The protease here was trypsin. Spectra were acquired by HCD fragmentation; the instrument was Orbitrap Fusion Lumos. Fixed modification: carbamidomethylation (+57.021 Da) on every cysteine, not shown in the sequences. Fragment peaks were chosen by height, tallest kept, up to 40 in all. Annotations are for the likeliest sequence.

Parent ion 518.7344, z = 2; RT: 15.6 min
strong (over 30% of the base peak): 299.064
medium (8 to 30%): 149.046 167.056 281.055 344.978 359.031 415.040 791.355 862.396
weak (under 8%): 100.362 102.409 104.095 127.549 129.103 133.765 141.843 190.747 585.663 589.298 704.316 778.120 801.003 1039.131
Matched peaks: 589.298 y6; 704.316 y7; 791.355 y8; 862.396 y9; 129.103 y1-H2O
Top hit: SSASDAANDAK
Estimated confidence: fairly confident
Chemical formula: C39H65N13O20
Monoisotopic mass: 1035.4469 Da
Intensity explained: 13%
Backbone bonds with an ion: 4 of 10
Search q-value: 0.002
Order taken from the database: A6-K11